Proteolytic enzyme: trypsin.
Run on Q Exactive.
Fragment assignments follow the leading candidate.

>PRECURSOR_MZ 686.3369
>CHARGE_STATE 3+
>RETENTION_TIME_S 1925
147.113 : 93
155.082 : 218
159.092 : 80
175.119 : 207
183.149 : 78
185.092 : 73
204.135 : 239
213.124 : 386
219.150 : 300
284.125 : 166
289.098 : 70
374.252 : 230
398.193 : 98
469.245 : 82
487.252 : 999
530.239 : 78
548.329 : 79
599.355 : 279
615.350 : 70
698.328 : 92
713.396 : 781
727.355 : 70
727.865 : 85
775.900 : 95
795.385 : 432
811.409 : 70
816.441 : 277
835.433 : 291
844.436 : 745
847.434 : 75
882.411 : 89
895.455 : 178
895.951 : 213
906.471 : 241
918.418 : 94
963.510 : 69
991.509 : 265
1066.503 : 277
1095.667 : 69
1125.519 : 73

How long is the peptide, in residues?
18 residues.

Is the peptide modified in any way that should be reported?
Yes; carbamidomethylation on C9.

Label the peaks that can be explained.
147.113 = y1, 155.082 = int PG, 204.135 = y2, 284.125 = int PGE, 289.098 = int C(cam)AG, 469.245 = y5-18, 487.252 = y5, 599.355 = b5, 615.350 = y6, 713.396 = b6, 816.441 = a7, 835.433 = y8, 844.436 = b7, 906.471 = y9, 963.510 = a8, 991.509 = b8, 1066.503 = y10

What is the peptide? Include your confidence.
IRITDNMFC(cam)AGYKPGEGK
ID confidence: 99%

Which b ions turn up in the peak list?
b5, b6, b7 and b8.